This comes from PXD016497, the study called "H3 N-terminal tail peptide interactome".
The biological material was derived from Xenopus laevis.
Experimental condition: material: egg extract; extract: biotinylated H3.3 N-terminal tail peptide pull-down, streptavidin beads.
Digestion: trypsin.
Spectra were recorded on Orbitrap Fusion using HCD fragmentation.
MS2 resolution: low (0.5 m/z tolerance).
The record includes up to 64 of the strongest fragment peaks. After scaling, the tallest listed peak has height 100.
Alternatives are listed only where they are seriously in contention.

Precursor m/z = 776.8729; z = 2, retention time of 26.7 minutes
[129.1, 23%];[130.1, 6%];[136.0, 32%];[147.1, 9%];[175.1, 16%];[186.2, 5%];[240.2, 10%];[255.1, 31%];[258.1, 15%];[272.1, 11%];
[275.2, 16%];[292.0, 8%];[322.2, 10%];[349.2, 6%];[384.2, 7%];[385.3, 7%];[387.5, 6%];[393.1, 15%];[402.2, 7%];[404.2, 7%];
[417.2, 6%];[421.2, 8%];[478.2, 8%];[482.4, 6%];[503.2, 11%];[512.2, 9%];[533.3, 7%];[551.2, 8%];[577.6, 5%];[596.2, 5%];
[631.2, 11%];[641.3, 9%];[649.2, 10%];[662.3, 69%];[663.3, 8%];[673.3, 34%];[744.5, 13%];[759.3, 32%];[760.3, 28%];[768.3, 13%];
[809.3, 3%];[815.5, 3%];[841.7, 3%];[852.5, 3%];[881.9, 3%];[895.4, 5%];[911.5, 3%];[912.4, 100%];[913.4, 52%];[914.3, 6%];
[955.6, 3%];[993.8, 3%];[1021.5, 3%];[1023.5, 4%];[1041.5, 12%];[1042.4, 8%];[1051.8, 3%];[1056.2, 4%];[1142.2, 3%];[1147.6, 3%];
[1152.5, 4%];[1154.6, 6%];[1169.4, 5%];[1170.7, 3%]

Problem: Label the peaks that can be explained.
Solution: 175.1 (y1 +R); 673.3 (y6); 744.5 (y7 +A); 815.5 (y8 +A); 912.4 (y9 +P); 1041.5 (y10 +E); 384.2 (b3 +YGY); 512.2 (b4 +Q); 641.3 (b5 +E); 809.3 (b7 +PA); 895.4 (y9-NH3); 1023.5 (y10-H2O); 1152.5 (y11-NH3); 913.4 (y9 13C); 1042.4 (y10 13C)

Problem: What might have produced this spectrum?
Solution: YGYQEPAAPVSSQR
P(correct): 0.99

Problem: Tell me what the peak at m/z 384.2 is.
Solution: m/z 384.2 is b3: the first 3 residues (YGY), charge 1+.